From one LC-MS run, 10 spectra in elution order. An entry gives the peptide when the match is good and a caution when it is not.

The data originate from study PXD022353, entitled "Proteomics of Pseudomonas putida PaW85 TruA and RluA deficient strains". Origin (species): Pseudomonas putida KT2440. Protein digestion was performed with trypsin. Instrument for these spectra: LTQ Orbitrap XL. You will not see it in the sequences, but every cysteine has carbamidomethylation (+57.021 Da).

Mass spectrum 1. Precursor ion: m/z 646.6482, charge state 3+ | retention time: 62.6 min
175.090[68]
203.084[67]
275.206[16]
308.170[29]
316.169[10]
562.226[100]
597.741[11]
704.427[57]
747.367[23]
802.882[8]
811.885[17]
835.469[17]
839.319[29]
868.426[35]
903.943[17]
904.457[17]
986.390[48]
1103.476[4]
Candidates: {"MALEGKDDNEMGTTAVKK": "fairly confident"}
Precursor mass error: -0.3 ppm | Bonds covered: 7 of 17
Fragment matches: 175.090 (a2); 203.084 (b2); 275.206 (y2); 316.169 (b3); 704.427 (y7); 747.367 (y14++); 802.882 (y15-H2O++); 811.885 (y15++); 835.469 (y8); 868.426 (y16++); 903.943 (y17++); 1103.476 (b10)

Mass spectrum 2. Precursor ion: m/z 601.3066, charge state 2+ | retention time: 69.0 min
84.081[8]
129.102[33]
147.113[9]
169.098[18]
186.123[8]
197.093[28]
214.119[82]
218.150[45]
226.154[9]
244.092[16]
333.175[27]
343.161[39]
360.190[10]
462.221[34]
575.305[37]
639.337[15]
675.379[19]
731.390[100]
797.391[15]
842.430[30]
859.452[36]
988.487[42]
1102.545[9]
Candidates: {"VNEQGVIEDAK": "confident"}
Precursor mass error: +0.0 ppm | Bonds covered: 9 of 10 | From protein: Iron-sulfur cluster assembly scaffold protein IscU (iscU, Q88PK7)
Fragment matches: 84.081 (immonium K-NH3); 129.102 (y1-H2O); 147.113 (y1); 186.123 (a2); 197.093 (b2-NH3); 214.119 (b2); 218.150 (y2); 244.092 (internal NE); 333.175 (y3); 343.161 (b3); 462.221 (y4); 575.305 (y5); 731.390 (y7); 842.430 (y8-NH3); 859.452 (y8); 988.487 (y9); 1102.545 (y10)

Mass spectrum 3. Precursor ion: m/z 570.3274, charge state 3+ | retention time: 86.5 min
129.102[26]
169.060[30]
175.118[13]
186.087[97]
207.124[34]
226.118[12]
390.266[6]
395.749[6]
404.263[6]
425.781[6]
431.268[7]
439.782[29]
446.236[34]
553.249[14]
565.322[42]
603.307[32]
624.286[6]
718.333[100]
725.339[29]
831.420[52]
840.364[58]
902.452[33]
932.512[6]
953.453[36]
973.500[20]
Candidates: {"IRKLPQAAIDEEVAR": "fairly confident"}
Precursor mass error: -1.6 ppm | Bonds covered: 6 of 14 | From protein: Mannose/glucose ABC transporter-ATP binding subunit (gtsD, Q88P35)
Fragment matches: 175.118 (y1); 226.118 (internal PQ); 395.749 (b7-NH3++); 404.263 (b7++); 431.268 (b8-NH3++); 439.782 (b8++); 603.307 (y5); 718.333 (y6); 831.420 (y7); 902.452 (y8); 973.500 (y9)
Likely interfering peptide: GQIDTAACFR (2+), giving 186.087 (b2); 553.249 (y4); 624.286 (y5); 725.339 (y6); 840.364 (y7); 953.453 (y8)

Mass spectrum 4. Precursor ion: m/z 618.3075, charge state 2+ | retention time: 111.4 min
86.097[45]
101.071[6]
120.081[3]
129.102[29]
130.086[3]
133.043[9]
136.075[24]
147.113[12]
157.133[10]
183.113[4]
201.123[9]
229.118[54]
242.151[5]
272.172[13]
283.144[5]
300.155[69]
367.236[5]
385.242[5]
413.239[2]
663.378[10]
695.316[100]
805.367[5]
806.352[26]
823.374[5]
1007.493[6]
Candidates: {"LDALQPCGSFK": "confident"}
Precursor mass error: -0.9 ppm | Bonds covered: 5 of 10 | From protein: L-serine ammonia-lyase (PP_2930, Q88IR9)
Fragment matches: 86.097 (immonium L/I); 101.071 (immonium Q); 120.081 (immonium F); 129.102 (y1-H2O); 130.086 (y1-NH3); 133.043 (immonium C(cam)); 147.113 (y1); 201.123 (a2); 229.118 (b2); 242.151 (internal LQ); 300.155 (b3); 385.242 (a4); 413.239 (b4); 695.316 (y6); 805.367 (y7-H2O); 806.352 (y7-NH3); 823.374 (y7); 1007.493 (y9)

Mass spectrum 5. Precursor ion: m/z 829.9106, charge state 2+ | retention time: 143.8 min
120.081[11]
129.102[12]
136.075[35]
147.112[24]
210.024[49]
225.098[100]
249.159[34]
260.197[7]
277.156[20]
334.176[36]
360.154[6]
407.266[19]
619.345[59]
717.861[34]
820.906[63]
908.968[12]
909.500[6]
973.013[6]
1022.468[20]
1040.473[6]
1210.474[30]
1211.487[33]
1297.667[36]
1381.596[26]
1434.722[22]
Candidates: {"HSHSYVESLPDFIK": "fairly confident"}
Precursor mass error: -2.0 ppm | Bonds covered: 6 of 13 | From protein: Acetolactate synthase (ilvI, Q88DY8)
Fragment matches: 120.081 (immonium F); 129.102 (y1-H2O); 136.075 (immonium Y); 147.112 (y1); 225.098 (b2); 260.197 (y2); 360.154 (internal PDF); 407.266 (y3); 619.345 (y5); 717.861 (y12++); 820.906 (parent-H2O++); 1022.468 (b9-H2O); 1040.473 (b9); 1297.667 (y11); 1381.596 (b12-H2O); 1434.722 (y12)

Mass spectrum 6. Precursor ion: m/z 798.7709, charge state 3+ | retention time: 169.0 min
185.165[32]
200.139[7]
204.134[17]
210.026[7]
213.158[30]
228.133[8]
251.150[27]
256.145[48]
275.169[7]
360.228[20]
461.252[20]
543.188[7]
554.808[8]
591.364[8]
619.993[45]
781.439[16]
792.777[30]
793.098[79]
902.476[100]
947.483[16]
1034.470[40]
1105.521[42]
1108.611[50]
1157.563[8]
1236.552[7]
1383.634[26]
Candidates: {"QVIHLPAQADESAYKLEILAGK": "tentative"}
Fragment matches: 185.165 (internal VI-CO); 200.139 (a2); 204.134 (y2); 213.158 (internal VI); 228.133 (b2); 251.150 (internal IH); 275.169 (y3); 461.252 (b4-NH3); 591.364 (b5); 792.777 (parent-H2O+++); 793.098 (parent-NH3+++); 902.476 (y17++); 947.483 (b17++)

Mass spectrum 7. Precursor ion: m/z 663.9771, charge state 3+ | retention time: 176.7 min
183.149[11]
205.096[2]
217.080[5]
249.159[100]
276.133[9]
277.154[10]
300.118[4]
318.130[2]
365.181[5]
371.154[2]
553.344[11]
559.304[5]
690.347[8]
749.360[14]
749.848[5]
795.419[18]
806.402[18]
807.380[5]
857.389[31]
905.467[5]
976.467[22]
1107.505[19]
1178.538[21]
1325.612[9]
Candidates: {"YITDTAFAMGWRPDMSK": "fairly confident"}
Precursor mass error: -1.5 ppm | Bonds covered: 6 of 16 | From protein: Glutamate synthase (NADPH) beta subunit (gltD, Q88CV5)
Fragment matches: 217.080 (internal TD); 249.159 (a2); 277.154 (b2); 300.118 (internal TDT-H2O); 318.130 (internal TDT); 365.181 (y3); 857.389 (y15++); 976.467 (y8); 1107.505 (y9); 1178.538 (y10); 1325.612 (y11)

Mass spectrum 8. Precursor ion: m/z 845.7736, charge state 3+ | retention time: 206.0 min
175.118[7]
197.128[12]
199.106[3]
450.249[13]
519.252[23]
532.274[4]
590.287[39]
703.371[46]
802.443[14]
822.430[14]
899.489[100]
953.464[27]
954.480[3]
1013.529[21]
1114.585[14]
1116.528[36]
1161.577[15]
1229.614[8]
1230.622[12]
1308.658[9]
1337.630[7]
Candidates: {"AFDTELKAGDLFLTNPVIAGGETR": "tentative", "AFDTELKAGDLFITNPVIAGGETR": "tentative"}
I/L variants: identical fragment masses.
Fragment matches for the leading candidate: 175.118 (y1); 197.128 (internal PV); 450.249 (y9++); 519.252 (y5); 590.287 (y6); 703.371 (y7); 802.443 (y8); 899.489 (y9); 1013.529 (y10); 1114.585 (y11); 1161.577 (b11); 1308.658 (b12)

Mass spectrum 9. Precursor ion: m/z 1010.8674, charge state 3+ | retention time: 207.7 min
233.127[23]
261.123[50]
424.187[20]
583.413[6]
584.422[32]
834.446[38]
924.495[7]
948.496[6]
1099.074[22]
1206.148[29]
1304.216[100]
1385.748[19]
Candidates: {"YPYPVTLSTLIDGNSPQLIREPQATTR": "tentative"}
Fragment matches: 233.127 (a2); 261.123 (b2); 424.187 (b3); 834.446 (b7); 948.496 (y17++); 1099.074 (y20++); 1206.148 (y22++); 1304.216 (y24++); 1385.748 (y25++)

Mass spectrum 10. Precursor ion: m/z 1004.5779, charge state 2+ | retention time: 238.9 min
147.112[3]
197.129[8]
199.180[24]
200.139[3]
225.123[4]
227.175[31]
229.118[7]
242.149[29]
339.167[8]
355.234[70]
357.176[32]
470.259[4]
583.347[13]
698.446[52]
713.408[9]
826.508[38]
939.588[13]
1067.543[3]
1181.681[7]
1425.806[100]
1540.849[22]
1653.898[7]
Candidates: {"ILQLDPFNQLGAPIELVK": "confident"}
Precursor mass error: +0.4 ppm | Bonds covered: 9 of 17 | From protein: Type I restriction enzyme EcoAI R protein (hsdR, Q88DS9)
Fragment matches: 147.112 (y1); 199.180 (a2); 227.175 (b2); 229.118 (internal LD); 242.149 (internal LQ); 355.234 (b3); 357.176 (internal QLD); 470.259 (internal LQLD); 583.347 (b5); 698.446 (y6); 713.408 (y13++); 826.508 (y8); 939.588 (y9); 1181.681 (y11); 1425.806 (y13); 1540.849 (y14); 1653.898 (y15)